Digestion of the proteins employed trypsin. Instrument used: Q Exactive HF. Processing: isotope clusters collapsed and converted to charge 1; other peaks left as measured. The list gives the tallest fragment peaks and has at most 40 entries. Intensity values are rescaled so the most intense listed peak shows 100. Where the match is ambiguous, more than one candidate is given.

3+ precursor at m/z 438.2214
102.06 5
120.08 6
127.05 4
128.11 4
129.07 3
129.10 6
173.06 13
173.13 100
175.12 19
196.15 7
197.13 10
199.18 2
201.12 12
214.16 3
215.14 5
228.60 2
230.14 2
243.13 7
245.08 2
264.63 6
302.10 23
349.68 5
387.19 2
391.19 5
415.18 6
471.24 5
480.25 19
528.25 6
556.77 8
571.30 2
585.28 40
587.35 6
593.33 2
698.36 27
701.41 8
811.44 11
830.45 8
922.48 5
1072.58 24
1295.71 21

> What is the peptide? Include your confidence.
SLGDELLGHTDR (0.99)

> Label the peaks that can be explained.
a2 (173.13), y5 (585.28), y6 (698.36), GDE internal (302.10), y1 (175.12), GD internal (173.06), b2 (201.12), y7 (811.44), y10^2+ (556.77), EL internal (243.13), y4 (528.25), y4^2+ (264.63), LGDE internal (415.18), imm. E (102.06), EL-CO internal (215.14), y6^2+ (349.68), y3 (391.19), DELL internal (471.24), DE internal (245.08)

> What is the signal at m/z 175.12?
m/z 175.12, ion y1, the last residue (R), charge 1+.

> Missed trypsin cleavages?
None present.